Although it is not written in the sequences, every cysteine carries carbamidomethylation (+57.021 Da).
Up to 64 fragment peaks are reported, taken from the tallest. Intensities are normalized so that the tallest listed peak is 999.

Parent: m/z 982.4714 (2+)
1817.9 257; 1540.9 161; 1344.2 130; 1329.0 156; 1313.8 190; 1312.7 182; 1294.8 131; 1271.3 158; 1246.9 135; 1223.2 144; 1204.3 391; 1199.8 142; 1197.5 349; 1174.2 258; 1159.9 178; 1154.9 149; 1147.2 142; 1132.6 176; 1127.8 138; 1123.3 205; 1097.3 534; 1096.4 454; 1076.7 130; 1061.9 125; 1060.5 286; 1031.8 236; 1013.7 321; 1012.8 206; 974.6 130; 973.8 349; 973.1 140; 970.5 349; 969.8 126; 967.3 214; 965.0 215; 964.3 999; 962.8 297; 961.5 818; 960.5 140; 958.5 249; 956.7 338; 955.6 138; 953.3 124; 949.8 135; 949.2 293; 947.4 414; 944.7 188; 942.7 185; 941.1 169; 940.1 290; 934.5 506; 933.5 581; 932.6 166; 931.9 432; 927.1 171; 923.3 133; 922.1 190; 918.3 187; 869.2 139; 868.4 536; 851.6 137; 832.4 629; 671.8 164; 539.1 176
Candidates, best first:
#1 FLYDIDTYTPTDQLMK, 99%
PTMs: none | Chemical formula: C90H134N18O29S | Monoisotopic mass: 1962.9285 Da | Bond coverage: 6 of 15 | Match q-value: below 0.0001 | Organism: Eubacterium limosum
Peak assignments:
539.1 b4
832.4 y7
868.4 b7
869.2 b7 13C
933.5 y8
973.8 prec-H2O^2
1096.4 y9
1132.6 b9
1197.5 y10
1817.9 b15

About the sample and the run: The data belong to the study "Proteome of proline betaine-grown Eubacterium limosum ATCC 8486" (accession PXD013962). Sample from Eubacterium limosum. Recorded for this sample: strain: ATCC 8486; material: cells; medium: defined medium with 50 mM proline betaine; treatment: growth substrate proline betaine. Protein cleavage by trypsin. The instrument in this experiment was Orbitrap Fusion. MS2 resolution: low (0.5 m/z tolerance).